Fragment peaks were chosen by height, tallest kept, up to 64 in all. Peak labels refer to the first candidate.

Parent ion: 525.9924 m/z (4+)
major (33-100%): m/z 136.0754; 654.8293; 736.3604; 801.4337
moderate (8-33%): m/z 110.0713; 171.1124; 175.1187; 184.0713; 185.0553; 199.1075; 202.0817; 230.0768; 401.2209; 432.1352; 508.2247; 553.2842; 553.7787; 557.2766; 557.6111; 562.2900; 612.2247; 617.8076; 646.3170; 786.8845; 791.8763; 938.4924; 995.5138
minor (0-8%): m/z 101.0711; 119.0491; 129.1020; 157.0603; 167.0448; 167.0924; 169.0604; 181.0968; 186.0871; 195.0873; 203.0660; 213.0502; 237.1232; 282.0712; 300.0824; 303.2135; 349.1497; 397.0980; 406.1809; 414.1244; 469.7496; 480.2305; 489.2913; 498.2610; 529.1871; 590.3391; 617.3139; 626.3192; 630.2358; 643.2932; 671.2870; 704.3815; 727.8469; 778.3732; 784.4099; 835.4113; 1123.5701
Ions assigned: 175.1187 y1 +R, 303.2135 y2 +K, 489.2913 y3 +W, 590.3391 y4 +T, 704.3815 y5 +N, 801.4337 y6 +P, 401.2209 y6(2+), 938.4924 y7 +H, 469.7496 y7(2+), 995.5138 y8 +G, 498.2610 y8(2+), 1123.5701 y9 +Q, 562.2900 y9(2+), 626.3192 y10(2+) +Q, 654.8293 y11(2+) +G, 736.3604 y12(2+) +Y, 786.8845 y13(2+) +T, 835.4113 y14(2+) +P, 557.2766 y14(3+), 230.0768 b2 +ND, 432.1352 b4 +SD, 529.1871 b5 +P, 630.2358 b6 +T, 784.4099 y6-NH3, 553.2842 y9-H2O(2+), 553.7787 y9-NH3(2+), 617.3139 y10-H2O(2+), 617.8076 y10-NH3(2+), 646.3170 y11-NH3(2+), 727.8469 y12-NH3(2+), 778.3732 y13-NH3(2+), 213.0502 b2-NH3, 300.0824 b3-NH3, 414.1244 b4-H2O, 612.2247 b6-H2O, 202.0817 a2, 167.0924 internal GH-CO, 171.1124 internal PT-CO, 181.0968 internal PT-H2O, 185.0553 internal DS-H2O, 186.0871 internal GQ, 195.0873 internal GH, 199.1075 internal PT, 203.0660 internal DS, 349.1497 internal YGQ, 406.1809 internal GHPN, 101.0711 imm(Q), 110.0713 imm(H), 136.0754 imm(Y), 557.6111 y14(3+) 13C
Likeliest peptide: NDSDPTYGQQGHPNTWKR (confident)
Modified residues: none; Formula: C89H129N29O31; Theoretical neutral mass: 2099.9409 Da; Mass error: -0.2 ppm; Explained intensity: 89%; Organism: Homo sapiens; Residues the ladder does not order: N1-D2, S3-D4

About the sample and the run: The sample material stems from Homo sapiens. The sample: material: right atrium biopsy; clinical group: mitral valve regurgitation; fraction: 11. Digestion: trypsin. Setup: Q Exactive, HCD.